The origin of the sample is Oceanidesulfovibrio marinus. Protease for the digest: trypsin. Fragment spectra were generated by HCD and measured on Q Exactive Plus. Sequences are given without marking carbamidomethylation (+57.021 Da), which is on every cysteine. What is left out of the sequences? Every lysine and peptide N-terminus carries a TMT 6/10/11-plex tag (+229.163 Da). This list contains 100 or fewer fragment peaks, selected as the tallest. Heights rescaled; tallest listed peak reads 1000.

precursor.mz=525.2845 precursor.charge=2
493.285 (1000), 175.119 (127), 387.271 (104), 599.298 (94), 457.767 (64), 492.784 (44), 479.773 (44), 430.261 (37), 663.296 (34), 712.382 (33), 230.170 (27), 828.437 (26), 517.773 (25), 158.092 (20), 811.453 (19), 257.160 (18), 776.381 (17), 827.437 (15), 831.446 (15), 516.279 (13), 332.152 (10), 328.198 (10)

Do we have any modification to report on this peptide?
Yes, the following: oxidation on M2.

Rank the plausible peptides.
GM[Oxidation]NDLVR
Match probability: 99%

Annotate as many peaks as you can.
175.119 -> y1, 387.271 -> y3, 663.296 -> b4, 776.381 -> b5, 158.092 -> y1-17, 257.160 -> y2-17, 599.298 -> b4-64, 712.382 -> b5-64, 811.453 -> b6-64, 493.285 -> precursor-64^2+, 516.279 -> precursor-18^2+, 230.170 -> whole tag

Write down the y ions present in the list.
y1 and y3.